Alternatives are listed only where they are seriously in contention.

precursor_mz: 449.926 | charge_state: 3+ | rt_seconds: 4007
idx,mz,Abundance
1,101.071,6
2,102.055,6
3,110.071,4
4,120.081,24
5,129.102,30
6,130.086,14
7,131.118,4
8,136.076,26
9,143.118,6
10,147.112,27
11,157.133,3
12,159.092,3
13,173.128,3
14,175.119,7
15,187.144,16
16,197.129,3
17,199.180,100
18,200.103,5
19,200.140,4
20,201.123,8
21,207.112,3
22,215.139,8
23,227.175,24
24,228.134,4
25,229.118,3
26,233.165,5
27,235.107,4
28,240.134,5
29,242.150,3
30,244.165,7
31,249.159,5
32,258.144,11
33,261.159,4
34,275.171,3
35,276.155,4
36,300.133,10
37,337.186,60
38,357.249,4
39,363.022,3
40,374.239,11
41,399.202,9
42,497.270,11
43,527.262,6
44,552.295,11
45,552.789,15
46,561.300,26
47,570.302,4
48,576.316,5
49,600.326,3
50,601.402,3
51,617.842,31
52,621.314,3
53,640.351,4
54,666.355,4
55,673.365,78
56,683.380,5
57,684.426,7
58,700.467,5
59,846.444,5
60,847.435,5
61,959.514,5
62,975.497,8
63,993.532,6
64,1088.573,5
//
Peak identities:
y(1) +K: 147.11
y(2) +E: 276.16
y(8): 993.53
y(8)^2+: 497.27
y(9)^2+ +Q: 561.30
y(10)^2+ +L: 617.84
b(2) +IL: 227.18
y(1)-H2O: 129.10
y(1)-NH3: 130.09
y(2)-H2O: 258.14
y(9)-NH3^2+: 552.79
a(2): 199.18
int. DL-CO: 201.12
int. DL: 229.12
int. LQ: 242.15
imm Q: 101.07
imm E: 102.06
imm Y: 136.08
ID: ILQGIRDLYEK (0.99)
PTMs: none | Formula: C61H102N16O18 | Monoisotopic mass: 1346.7558 Da | Intensity explained: 47% | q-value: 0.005

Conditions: The protease here was trypsin.